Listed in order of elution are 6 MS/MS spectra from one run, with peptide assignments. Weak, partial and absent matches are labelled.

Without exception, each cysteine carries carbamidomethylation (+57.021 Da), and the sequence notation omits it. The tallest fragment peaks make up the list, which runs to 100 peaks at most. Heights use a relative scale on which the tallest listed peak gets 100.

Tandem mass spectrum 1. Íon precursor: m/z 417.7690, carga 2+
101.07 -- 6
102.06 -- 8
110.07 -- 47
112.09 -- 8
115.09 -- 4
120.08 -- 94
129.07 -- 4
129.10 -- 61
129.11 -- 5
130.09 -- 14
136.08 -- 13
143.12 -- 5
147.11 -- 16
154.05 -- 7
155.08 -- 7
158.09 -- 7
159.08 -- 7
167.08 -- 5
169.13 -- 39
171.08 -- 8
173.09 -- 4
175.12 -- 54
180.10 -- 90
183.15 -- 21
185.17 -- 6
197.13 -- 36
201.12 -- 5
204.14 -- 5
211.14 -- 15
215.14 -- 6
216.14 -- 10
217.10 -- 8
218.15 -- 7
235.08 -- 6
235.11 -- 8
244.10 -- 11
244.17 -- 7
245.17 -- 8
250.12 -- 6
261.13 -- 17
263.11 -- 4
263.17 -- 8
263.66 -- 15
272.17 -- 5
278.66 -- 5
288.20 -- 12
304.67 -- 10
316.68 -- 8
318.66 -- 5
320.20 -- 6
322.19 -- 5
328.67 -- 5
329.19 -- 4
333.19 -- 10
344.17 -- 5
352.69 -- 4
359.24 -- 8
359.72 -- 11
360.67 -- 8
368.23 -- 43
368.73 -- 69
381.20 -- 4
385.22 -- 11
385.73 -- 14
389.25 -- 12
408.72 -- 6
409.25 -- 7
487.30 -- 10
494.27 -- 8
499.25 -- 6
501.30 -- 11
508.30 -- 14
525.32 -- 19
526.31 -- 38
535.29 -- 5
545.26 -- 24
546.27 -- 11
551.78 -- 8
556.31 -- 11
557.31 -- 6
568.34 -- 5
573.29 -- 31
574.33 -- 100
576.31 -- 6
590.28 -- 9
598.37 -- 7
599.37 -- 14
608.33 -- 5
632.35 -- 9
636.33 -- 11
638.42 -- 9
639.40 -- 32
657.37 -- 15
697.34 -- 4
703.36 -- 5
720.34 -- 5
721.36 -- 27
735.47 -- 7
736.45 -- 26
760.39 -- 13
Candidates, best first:
#1 VPLPRPR (prob. 40%)
#2 something unlisted (prob. 60%)
Annotated peaks:
112.09 imm R-NH3
129.11 imm R
158.09 y1-NH3
169.13 a2
175.12 y1
197.13 b2
263.17 y4²⁺
272.17 y2
359.72 y6-NH3²⁺
368.23 y6²⁺
389.25 b4-H2O
409.25 prec-NH3²⁺
508.30 y4-NH3
525.32 y4
638.42 y5
735.47 y6

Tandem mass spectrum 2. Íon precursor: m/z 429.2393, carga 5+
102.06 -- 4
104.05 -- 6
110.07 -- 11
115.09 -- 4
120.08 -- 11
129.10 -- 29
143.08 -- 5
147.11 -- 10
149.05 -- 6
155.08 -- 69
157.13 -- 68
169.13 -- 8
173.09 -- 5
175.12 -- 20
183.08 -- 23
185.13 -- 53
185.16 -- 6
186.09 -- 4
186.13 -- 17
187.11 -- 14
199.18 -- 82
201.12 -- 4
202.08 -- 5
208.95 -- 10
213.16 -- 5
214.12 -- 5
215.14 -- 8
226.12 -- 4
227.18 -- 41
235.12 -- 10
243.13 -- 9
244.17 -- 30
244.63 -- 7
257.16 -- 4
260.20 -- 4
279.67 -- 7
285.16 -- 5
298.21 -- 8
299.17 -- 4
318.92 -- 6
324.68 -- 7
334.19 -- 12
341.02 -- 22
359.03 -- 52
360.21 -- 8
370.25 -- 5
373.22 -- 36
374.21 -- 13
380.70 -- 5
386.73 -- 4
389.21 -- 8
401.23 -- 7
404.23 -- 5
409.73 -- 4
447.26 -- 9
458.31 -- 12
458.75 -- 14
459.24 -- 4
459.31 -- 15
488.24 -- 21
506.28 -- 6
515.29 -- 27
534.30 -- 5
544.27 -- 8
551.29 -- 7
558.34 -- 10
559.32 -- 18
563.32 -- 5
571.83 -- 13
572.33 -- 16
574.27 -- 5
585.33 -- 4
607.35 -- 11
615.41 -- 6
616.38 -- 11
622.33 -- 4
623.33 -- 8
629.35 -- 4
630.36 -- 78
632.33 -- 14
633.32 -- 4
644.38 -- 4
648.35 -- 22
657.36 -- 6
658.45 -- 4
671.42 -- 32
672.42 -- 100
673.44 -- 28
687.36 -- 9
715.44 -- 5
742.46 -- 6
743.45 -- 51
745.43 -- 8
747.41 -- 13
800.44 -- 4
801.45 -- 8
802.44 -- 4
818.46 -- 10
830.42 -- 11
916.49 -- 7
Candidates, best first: no reliable match

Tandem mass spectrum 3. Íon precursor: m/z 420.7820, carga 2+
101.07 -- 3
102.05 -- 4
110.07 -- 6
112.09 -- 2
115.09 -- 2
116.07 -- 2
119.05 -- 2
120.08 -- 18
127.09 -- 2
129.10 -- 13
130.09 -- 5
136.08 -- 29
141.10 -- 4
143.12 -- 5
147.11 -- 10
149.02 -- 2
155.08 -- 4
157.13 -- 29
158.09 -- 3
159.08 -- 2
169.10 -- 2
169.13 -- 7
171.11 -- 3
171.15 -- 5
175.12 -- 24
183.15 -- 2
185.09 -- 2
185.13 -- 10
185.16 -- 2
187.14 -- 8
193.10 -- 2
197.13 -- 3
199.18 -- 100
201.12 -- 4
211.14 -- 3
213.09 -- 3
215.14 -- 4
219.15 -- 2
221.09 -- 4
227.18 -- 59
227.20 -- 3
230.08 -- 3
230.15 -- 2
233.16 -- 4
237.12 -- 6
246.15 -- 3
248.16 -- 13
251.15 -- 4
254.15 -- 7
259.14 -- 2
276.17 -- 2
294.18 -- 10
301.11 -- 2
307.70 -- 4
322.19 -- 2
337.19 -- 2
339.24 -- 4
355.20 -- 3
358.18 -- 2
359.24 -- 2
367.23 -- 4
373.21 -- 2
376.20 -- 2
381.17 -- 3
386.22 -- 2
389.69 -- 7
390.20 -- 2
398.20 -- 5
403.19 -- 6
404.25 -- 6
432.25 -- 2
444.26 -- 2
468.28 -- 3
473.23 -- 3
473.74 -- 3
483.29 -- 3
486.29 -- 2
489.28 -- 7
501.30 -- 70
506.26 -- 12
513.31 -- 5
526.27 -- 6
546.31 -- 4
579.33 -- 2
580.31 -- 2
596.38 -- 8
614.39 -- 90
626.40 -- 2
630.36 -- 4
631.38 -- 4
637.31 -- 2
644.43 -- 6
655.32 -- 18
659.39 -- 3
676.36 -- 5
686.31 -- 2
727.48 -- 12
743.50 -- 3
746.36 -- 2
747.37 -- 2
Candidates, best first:
#1 LILPGVTK (prob. 95%)
Intensity explained: 53%
Annotated peaks:
127.09 int. PG-CO
129.10 y1-H2O
130.09 y1-NH3
147.11 y1
155.08 int. PG
183.15 int. LP-CO
199.18 a2
201.12 int. VT
211.14 int. LP
227.18 b2
230.15 y2-H2O
248.16 y2
251.15 y5²⁺
254.15 int. PGV
307.70 y6²⁺
355.20 int. PGVT
367.23 int. LPGV
404.25 y4
483.29 y5-H2O
501.30 y5
596.38 y6-H2O
614.39 y6
727.48 y7

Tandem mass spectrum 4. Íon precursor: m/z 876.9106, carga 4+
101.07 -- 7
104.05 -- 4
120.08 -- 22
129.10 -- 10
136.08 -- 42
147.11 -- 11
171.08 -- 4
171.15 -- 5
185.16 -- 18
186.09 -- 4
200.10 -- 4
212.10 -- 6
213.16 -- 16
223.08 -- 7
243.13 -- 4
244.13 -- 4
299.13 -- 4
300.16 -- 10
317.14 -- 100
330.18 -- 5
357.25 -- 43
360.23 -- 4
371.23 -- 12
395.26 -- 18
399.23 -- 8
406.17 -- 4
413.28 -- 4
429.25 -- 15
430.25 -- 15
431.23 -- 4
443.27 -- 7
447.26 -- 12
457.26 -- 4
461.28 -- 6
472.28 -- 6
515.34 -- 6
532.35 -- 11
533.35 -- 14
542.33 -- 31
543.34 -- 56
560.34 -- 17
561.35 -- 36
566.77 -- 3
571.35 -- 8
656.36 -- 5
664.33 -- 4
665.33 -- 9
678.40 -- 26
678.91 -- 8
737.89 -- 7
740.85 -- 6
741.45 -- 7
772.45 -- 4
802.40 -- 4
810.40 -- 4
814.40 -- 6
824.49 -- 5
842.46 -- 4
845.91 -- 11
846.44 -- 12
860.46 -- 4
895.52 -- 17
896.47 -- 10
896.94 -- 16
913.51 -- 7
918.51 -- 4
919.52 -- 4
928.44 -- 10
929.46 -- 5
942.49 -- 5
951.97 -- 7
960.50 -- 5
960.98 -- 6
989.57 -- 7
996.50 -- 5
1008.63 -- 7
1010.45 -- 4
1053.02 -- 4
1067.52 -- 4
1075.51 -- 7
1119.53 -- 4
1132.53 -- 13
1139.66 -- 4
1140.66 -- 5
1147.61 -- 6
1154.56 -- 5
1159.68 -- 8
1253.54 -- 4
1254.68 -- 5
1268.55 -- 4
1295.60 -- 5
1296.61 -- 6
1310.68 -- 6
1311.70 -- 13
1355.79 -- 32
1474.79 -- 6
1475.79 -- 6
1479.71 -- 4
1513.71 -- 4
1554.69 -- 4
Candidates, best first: unidentified

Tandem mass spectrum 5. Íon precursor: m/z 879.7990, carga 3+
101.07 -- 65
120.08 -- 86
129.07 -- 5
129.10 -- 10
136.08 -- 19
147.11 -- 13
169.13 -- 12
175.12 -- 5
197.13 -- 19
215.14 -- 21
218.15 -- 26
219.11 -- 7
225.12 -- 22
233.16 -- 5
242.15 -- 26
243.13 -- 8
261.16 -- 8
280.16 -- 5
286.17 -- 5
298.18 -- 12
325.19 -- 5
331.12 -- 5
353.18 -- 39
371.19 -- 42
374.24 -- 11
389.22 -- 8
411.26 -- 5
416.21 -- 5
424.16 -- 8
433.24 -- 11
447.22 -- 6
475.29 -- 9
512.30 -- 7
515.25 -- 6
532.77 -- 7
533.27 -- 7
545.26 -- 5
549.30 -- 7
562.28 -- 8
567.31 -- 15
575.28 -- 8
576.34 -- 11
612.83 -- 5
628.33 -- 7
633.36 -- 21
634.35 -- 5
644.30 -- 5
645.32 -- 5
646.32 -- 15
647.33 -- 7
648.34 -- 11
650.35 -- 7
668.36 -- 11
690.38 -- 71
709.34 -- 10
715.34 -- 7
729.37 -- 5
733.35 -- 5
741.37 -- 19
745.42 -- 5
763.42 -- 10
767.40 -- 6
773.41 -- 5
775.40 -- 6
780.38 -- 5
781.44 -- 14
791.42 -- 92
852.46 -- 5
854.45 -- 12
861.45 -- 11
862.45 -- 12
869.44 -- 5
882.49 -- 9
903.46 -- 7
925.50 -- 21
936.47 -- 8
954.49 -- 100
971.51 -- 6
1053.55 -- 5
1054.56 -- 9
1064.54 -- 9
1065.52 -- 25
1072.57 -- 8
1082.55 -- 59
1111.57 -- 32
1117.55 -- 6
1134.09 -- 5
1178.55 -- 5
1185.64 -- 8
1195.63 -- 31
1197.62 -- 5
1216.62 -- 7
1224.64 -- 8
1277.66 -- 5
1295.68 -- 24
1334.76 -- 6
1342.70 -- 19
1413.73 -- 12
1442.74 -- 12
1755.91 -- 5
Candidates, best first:
#1 ELQPVTLTGGDIAFLQYTGGTTGVAK (prob. 85%)
#2 ELQPVTLASGDIAFLQYTGGTTGVAK (prob. 10%)
The fragments do not clearly separate these candidates.
Intensity explained: 76%
Annotated peaks (best match):
101.07 imm Q
120.08 imm F
129.10 y1-H2O
136.08 imm Y
147.11 y1
169.13 int. PV-CO
197.13 int. PV
215.14 a2
218.15 y2
219.11 int. AF
225.12 b2-H2O
233.16 int. FL-CO
242.15 int. LQ
243.13 b2
261.16 int. FL
280.16 int. PVT-H2O
298.18 int. PVT
325.19 int. QPV
331.12 int. TGGD
353.18 b3-H2O
371.19 b3
374.24 y4
389.22 int. FLQ
411.26 int. PVTL
447.22 int. DIAF
475.29 y5
512.30 int. PVTLT
532.77 y11-H2O²⁺
533.27 y11-NH3²⁺
549.30 b5-H2O
567.31 b5
576.34 y6
633.36 y7
650.35 b6-H2O
668.36 b6
690.38 y8
773.41 y9-H2O
781.44 b7
791.42 y9
869.44 y18-H2O²⁺
882.49 b8
954.49 y10
1064.54 y11-H2O
1065.52 y11-NH3
1082.55 y11
1111.57 b11
1134.09 y23²⁺
1195.63 y12
1224.64 b12
1277.66 b13-H2O
1295.68 b13
1342.70 y13
1413.73 y14
1442.74 b14

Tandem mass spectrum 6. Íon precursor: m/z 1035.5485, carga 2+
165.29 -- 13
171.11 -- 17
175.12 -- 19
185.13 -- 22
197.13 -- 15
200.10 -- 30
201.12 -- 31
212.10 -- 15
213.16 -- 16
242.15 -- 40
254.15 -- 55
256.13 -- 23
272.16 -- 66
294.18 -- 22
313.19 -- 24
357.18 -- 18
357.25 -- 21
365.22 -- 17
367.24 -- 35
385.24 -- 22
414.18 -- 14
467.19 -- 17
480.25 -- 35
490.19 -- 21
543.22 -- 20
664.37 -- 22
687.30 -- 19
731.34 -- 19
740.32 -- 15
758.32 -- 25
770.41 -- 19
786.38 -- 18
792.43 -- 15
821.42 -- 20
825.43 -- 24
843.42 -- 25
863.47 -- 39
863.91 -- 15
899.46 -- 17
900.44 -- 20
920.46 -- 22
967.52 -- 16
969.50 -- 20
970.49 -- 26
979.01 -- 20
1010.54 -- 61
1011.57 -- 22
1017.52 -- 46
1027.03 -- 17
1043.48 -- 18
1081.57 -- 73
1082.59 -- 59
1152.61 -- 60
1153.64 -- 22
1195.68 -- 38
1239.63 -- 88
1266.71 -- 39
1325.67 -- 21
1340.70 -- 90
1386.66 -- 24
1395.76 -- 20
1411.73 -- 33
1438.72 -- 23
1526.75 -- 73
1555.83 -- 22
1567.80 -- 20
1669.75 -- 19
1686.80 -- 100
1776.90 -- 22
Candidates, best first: not identified
A peptide near this m/z would explain some peaks: GLTICDATSAAFAQALDFAK, charge 2, m/z 1036.01; its peaks: b2 171.11, b3 272.16, y3 365.22, b4 385.24, y4 480.25, b7 731.34, y7 792.43, y8 863.47, y10 1081.57, y11 1152.61, y12 1239.63, y15 1526.75

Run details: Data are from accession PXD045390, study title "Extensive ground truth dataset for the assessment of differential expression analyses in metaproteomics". Digestion: trypsin. Spectra from Orbitrap Exploris 480, fragmentation method HCD.